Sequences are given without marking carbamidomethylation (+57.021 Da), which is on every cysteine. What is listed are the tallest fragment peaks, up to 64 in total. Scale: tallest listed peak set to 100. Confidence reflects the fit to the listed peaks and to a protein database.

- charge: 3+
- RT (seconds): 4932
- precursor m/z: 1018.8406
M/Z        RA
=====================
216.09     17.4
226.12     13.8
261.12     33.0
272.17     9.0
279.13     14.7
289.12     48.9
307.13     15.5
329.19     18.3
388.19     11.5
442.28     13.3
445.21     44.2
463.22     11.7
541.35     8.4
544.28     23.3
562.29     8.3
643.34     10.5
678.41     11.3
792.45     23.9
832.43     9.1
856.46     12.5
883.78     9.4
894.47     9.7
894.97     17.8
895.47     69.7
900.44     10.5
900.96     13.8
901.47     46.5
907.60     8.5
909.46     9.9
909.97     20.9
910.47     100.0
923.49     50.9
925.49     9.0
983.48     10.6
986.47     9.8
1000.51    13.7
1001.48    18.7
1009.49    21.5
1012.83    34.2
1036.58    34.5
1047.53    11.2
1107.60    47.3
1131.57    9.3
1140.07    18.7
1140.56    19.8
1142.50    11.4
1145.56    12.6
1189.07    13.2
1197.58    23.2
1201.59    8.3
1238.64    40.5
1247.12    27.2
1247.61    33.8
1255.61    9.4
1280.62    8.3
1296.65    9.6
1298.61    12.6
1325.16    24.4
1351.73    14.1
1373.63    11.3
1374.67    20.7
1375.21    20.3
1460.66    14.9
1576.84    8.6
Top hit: (+42.01)-TYVGVVDGEKEGDSPQLMAIMNHVLGPR
P(correct): 65%
Precursor neutral mass: 3053.500 Da
Peak assignments: internal PQ 226.12 | y2 272.17 | a2 279.13 | b2-18 289.12 | b2 307.13 | y3 329.19 | b3-18 388.19 | y4 442.28 | b4-18 445.21 | b4 463.22 | y5 541.35 | b5-18 544.28 | b5 562.29 | b6-18 643.34 | y6 678.41 | y7 792.45 | y15(2+) 832.43 | y17-18(2+) 909.46 | y8 923.49 | p-18(3+) 1012.83 | y9 1036.58 | y10 1107.60 | y21-17(2+) 1131.57 | y21(2+) 1140.07 | b22(2+) 1189.07 | y22(2+) 1197.58 | b11-18 1201.59 | y11 1238.64 | y23(2+) 1247.12 | y24(2+) 1296.65 | b24-17(2+) 1298.61 | y25(2+) 1325.16 | y12 1351.73 | b13-18 1373.63 | y26(2+) 1374.67 | b14-18 1460.66 | y14 1576.84

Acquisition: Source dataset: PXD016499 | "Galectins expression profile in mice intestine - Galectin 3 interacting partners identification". Source species: Mus musculus. Experimental condition: strain: C57BL/6; material: jejunum enterocytes. The protease here was trypsin. Fragmented by HCD.